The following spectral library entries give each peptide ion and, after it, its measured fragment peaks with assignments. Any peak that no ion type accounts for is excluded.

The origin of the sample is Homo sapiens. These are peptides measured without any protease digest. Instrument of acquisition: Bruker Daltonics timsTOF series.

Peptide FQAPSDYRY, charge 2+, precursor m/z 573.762
mz = 276.129 h = 80 ann = b2,
mz = 347.166 h = 48 ann = b3,
mz = 436.200 h = 22 ann = y7(2+),
mz = 501.242 h = 198 ann = y3,
mz = 616.268 h = 38 ann = y4,
mz = 703.301 h = 112 ann = y5,
mz = 783.330 h = 17 ann = y6-NH3,
mz = 800.353 h = 999 ann = y6,
mz = 854.369 h = 42 ann = y7-NH3,
mz = 871.389 h = 834 ann = y7,
mz = 981.434 h = 63 ann = y8-H2O,
mz = 982.413 h = 135 ann = y8-NH3,
mz = 983.431 h = 18 ann = y8-NH3 13C,
mz = 999.437 h = 37 ann = y8
ID confidence: 99%

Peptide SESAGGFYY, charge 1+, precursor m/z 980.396
mz = 333.153 h = 127 ann = int AGGF,
mz = 345.141 h = 238 ann = y2,
mz = 357.135 h = 156 ann = b4-H2O,
mz = 414.155 h = 131 ann = b5-H2O,
mz = 471.178 h = 638 ann = b6-H2O,
mz = 489.191 h = 330 ann = b6,
mz = 531.220 h = 120 ann = y4-H2O,
mz = 549.231 h = 124 ann = y4,
mz = 608.259 h = 654 ann = a7,
mz = 618.246 h = 999 ann = b7-H2O,
mz = 636.257 h = 940 ann = b7,
mz = 677.286 h = 145 ann = y6,
mz = 764.321 h = 273 ann = y7,
mz = 771.328 h = 259 ann = a8,
mz = 781.309 h = 429 ann = b8-H2O,
mz = 799.323 h = 246 ann = b8
ID confidence: 99%

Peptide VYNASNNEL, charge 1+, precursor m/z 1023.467
mz = 377.169 h = 650 ann = b3,
mz = 420.214 h = 170 ann = a4,
mz = 445.164 h = 418 ann = int SNNE,
mz = 448.216 h = 353 ann = b4,
mz = 472.199 h = 209 ann = y4-NH3,
mz = 489.224 h = 190 ann = y4,
mz = 535.244 h = 198 ann = b5,
mz = 559.228 h = 207 ann = y5-NH3,
mz = 576.252 h = 295 ann = y5,
mz = 647.289 h = 362 ann = y6,
mz = 649.288 h = 363 ann = b6,
mz = 744.313 h = 281 ann = y7-NH3,
mz = 746.301 h = 584 ann = b7-NH3,
mz = 761.343 h = 282 ann = y7,
mz = 763.335 h = 460 ann = b7,
mz = 864.385 h = 146 ann = a8,
mz = 875.349 h = 999 ann = b8-NH3,
mz = 892.375 h = 798 ann = b8,
mz = 924.399 h = 158 ann = y8,
mz = 1006.442 h = 563 ann = parent-NH3
ID confidence: 99%